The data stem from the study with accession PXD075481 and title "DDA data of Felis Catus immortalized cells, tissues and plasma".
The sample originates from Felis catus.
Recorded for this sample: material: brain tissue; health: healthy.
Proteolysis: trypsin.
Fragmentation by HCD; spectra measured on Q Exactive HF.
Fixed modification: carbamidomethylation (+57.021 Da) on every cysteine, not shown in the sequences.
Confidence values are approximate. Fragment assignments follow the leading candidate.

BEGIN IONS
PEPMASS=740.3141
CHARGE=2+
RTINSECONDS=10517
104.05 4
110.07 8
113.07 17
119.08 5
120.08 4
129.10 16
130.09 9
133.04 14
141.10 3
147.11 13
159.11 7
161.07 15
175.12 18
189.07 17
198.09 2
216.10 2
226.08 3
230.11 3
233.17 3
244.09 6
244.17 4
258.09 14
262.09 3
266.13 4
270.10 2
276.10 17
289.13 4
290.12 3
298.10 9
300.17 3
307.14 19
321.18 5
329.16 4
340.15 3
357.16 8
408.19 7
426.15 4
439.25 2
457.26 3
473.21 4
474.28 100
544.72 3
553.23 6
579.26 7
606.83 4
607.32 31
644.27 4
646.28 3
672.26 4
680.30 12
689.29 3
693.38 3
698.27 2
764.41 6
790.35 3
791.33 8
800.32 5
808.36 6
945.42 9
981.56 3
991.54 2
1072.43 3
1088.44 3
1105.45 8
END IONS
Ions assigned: y1 +K = 147.11, y2 +C = 307.14, y3 +T = 408.19, y5 +GN = 579.26, y6 +T = 680.30, y7 +Q = 808.36, y8 +H = 945.42, y8^2 = 473.21, y9 +C = 1105.45, y9^2 = 553.23, y11^2 +SV = 646.28, b2 +GM = 189.07, b3 +S = 276.10, b6 +VCH = 672.26, b7 +Q = 800.32, b10 +TGN = 1072.43, y1-H2O = 129.10, y1-NH3 = 130.09, y2-H2O = 289.13, y2-NH3 = 290.12, y7-H2O = 790.35, y7-NH3 = 791.33, y9-NH3^2 = 544.72, b3-H2O = 258.09, b4-H2O = 357.16, a2 = 161.07, a6 = 644.27, int NT-H2O = 198.09, int NT = 216.10, int QT = 230.11, int TC = 262.09, int HQ = 266.13, int CH-CO = 270.10, int CH = 298.10, Imm-M = 104.05, Imm-H = 110.07, Imm-C(cam) = 133.04
Best match: GMSVCHQTGNTCK
Reliability: near certain
Modifications: only the fixed ones
Elemental formula: C56H94N20O21S3
Share of listed intensity explained: 52%
Backbone bonds with an ion: 10 of 12
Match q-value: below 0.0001
Source protein: Synaptophysin (SYP, A0ABI7W542)
Probable co-eluting peptide: QDLMNIAGTTLSSK (2+), giving b2 = 244.09, y3 = 321.18, y7 = 693.38, y8 = 764.41, y10 = 991.54